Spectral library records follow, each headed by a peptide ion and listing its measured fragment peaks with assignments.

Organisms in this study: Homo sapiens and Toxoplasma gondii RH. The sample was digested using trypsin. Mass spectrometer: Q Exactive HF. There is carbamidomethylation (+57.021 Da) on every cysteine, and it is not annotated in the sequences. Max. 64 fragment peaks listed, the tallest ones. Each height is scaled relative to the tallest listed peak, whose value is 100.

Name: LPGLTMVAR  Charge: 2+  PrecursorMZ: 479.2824
110.072 2
120.081 5
129.103 3
130.087 1
136.076 2
147.113 2
155.082 2 int PG
158.092 1 y1-17
175.119 6 y1
183.150 4 a2
211.144 1 b2
219.116 2
268.166 4 b3
292.130 1
343.206 1
345.224 2 y3
351.204 2
371.210 1
375.167 2
378.206 1
391.764 2
401.180 2
406.210 2
413.736 3 y8-18^2
422.739 8 y8^2
423.239 12
441.213 3
444.282 10
459.266 3
464.265 1
474.238 3
476.265 10 y4
482.919 2
486.235 26
494.219 2
503.261 33
510.262 2
529.343 1
533.286 2
552.276 2
559.320 1
565.272 1
572.367 3
575.274 1
577.314 30 y5
587.315 2
600.318 11
603.317 1
609.299 36
641.290 3
662.331 2
674.382 3
683.387 4
685.427 6
690.400 21 y6
695.362 5
704.354 5
713.395 9
722.383 69
729.414 6 y7-18
747.419 100 y7
782.513 19
844.470 37 y8
865.488 3
Assignment confidence: near certain

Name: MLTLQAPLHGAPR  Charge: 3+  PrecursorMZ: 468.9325
110.072 7 imm(H)
120.081 14
129.103 8
130.087 3
136.076 5
147.113 5
175.119 8 y1
187.145 39
197.129 6
201.124 4
215.139 15
217.137 14 a2
219.151 6
226.119 4 int GAP
240.135 4
244.130 4
249.124 6
261.156 15
272.174 4 y2
294.182 5
309.157 3
320.172 3
327.168 7
338.183 3
344.198 11
360.227 9
362.205 6
369.205 5
374.219 6 y7^2
383.206 3 y4-17
391.193 3
400.231 15 y4
405.215 3
462.229 3
465.254 5 y9-17^2
476.269 10
486.879 5
503.266 6
505.264 3
507.294 13
516.269 3
537.290 22 y5
544.311 3
547.307 4
566.279 7
569.308 13 b5-18
585.277 7
601.330 54
608.341 40
623.333 6
630.378 5
649.352 16
652.314 5
656.336 35
691.383 18
694.374 13
713.348 5
721.425 69
737.388 8
747.427 100 y7
769.427 16
818.466 53 y8
929.500 18 y9-17
946.525 22 y9
Assignment confidence: near certain